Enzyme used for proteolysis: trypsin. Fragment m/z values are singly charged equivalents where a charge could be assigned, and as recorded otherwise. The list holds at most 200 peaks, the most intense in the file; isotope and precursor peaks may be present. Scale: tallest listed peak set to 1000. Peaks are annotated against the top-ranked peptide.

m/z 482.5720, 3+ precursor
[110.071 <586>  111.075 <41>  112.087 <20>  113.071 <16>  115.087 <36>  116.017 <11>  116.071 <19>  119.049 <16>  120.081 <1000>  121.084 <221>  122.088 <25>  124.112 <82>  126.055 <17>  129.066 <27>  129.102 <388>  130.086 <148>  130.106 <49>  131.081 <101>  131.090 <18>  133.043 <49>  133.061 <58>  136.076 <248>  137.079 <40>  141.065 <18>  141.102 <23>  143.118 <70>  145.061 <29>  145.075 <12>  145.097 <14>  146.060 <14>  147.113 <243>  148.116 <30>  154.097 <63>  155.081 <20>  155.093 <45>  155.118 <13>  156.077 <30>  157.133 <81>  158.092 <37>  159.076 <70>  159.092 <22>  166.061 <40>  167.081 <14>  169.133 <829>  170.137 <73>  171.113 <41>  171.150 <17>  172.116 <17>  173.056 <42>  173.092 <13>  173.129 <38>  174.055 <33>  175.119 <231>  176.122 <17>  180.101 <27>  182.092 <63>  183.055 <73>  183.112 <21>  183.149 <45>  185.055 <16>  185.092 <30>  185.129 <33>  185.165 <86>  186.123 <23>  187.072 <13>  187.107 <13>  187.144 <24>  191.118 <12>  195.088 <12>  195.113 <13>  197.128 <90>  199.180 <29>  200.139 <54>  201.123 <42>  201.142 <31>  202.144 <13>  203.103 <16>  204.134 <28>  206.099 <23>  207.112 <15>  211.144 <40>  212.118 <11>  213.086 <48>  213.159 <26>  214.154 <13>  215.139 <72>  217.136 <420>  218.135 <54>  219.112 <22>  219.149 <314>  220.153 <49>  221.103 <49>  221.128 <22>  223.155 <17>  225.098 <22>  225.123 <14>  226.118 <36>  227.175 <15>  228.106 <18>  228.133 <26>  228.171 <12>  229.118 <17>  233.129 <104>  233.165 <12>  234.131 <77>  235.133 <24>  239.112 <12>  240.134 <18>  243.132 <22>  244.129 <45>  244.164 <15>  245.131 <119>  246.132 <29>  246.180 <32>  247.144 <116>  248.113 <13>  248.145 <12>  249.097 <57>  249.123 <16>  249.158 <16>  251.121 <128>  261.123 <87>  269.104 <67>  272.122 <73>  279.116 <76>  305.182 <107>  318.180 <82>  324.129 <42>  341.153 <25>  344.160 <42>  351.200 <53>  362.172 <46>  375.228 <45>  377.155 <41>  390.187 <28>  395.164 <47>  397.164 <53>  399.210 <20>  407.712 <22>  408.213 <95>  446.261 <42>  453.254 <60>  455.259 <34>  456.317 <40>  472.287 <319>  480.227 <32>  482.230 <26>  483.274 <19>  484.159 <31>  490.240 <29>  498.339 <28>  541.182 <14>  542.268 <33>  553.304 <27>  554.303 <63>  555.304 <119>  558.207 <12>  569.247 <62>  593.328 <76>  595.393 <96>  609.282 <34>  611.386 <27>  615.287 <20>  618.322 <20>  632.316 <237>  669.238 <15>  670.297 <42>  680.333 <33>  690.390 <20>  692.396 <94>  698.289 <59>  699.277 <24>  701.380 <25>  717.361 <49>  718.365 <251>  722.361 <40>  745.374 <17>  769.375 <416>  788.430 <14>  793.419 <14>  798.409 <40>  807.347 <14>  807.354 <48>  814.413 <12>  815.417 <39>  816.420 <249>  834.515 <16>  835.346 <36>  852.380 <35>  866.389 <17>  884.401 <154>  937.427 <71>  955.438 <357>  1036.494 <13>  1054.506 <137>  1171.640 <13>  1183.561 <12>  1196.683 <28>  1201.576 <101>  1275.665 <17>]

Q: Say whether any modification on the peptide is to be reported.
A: Yes, this peptide carries carbamidomethylation on C8.

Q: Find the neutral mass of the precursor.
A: With 1.00728 as the proton mass, (m/z − 1.00728) × 3 = 1444.694 Da.

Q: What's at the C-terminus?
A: R (arginine).

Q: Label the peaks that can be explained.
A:
* 175.119 = y1 +R
* 472.287 = y4 +PSL
* 632.316 = y5 +C(cam)
* 769.375 = y6 +H
* 884.401 = y7 +D
* 955.438 = y8 +A
* 1054.506 = y9 +V
* 1201.576 = y10 +F
* 245.131 = b2 +LM
* 158.092 = y1-NH3
* 455.259 = y4-NH3
* 228.133 = y4-NH3 2+
* 615.287 = y5-NH3
* 866.389 = y7-H2O
* 937.427 = y8-H2O
* 1036.494 = y9-H2O
* 1183.561 = y10-H2O
* 217.136 = a2
* 318.180 = int FVA
* 324.129 = int ADH
* 484.159 = int ADHC(cam)
* 110.071 = immonium H
* 112.087 = immonium R-NH3
* 120.081 = immonium F
* 133.043 = immonium C(cam)
* 111.075 = immonium H M+1
* 121.084 = immonium F M+1
* 122.088 = immonium F M+2
* 176.122 = y1 M+1
* 246.132 = b2 M+1

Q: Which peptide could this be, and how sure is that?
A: LMFVADHC(cam)PSLR (0.99)

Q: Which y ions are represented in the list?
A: y1, y4, y5, y6, y7, y8, y9 and y10.

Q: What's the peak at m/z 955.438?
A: m/z 955.438 is labelled y8, which refers to the last 8 residues (ADHCPSLR), charge 1+.

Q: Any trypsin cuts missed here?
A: None.

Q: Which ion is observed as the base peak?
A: The identity of the m/z 120.081 peak is immonium F: the immonium ion of phenylalanine.